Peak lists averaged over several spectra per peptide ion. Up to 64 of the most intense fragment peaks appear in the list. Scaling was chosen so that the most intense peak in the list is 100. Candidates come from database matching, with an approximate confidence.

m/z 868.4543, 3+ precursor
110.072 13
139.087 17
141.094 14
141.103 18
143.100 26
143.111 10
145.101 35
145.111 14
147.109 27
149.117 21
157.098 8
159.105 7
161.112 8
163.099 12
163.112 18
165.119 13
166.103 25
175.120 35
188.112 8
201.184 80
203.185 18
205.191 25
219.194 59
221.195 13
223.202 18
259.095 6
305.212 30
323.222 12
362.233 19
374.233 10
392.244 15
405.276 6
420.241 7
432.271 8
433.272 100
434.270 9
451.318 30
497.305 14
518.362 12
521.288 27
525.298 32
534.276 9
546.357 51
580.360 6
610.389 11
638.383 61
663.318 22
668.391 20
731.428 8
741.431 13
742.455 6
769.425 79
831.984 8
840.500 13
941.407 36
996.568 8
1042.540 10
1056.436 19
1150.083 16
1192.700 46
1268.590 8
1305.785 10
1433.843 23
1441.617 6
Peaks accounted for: 175.120 y1 +R, 534.276 y4 +VME, 663.318 y5 +E, 941.407 y7 +YD, 1056.436 y8 +N[+0.9840], 1268.590 y10 +VL, 392.244 b1 +[+304.2054]-S, 521.288 b2 +E, 731.428 b4 +PI, 668.391 b7^2 +K[+304.2054]GD, 831.984 b10^2 +VLN[+0.9840], 305.212 tag ion
Best candidate: [+304.2054]-SEPIK[+304.2054]GDVLN[+0.9840]YDEVMER (99%)
Mods: an iTRAQ 8-plex tag on the N-terminus, an iTRAQ 8-plex tag on K5 and deamidation on N10; Chemical formula: C99[13C]14H183N27[15N]2O38S; Matched intensity: 17%; Protein: Formate acetyltransferase 1 (pflB, P09373)

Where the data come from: Source species: Escherichia coli. Tandem mass spectra were obtained by HCD.